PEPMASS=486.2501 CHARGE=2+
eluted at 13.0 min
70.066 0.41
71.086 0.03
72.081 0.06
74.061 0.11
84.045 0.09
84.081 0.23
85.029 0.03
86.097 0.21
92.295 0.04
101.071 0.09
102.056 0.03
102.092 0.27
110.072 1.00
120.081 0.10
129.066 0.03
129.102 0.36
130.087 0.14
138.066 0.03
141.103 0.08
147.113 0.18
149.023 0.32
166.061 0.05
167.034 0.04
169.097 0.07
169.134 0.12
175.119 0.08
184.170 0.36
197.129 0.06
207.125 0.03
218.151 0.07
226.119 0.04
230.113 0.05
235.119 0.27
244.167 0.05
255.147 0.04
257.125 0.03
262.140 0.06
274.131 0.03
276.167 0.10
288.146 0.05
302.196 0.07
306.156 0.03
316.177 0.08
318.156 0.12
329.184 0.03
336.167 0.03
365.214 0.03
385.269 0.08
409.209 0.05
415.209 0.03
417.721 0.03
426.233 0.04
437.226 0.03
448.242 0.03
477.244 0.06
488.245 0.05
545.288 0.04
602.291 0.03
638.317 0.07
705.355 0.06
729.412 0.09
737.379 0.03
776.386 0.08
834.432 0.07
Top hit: HPVTQFDK
How sure: 99%
Runners-up: nothing close
Error: -1.6 ppm; Precursor neutral mass: 970.486 Da; Residues the ladder does not order: T4-Q5
Assigned peaks:
ion	m/z
y1	147.113
y2	262.140
y3	409.209
y5	638.317
y6	737.379
y7	834.432
y7(2+)	417.721
b2	235.119
y1-H2O	129.102
y1-NH3	130.087
b3-H2O	316.177
b5-H2O	545.288
a2	207.125
p-H2O(2+)	477.244
internal-VTQ	329.184
internal-PVTQ	426.233
Imm-P	70.066
Imm-V	72.081
Imm-T	74.061
Imm-Q-NH3	84.045
Imm-K-NH3	84.081
Imm-Q	101.071
Imm-H	110.072
Imm-F	120.081

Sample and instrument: Proteins were proteolysed with trypsin. Precursors were fragmented using HCD.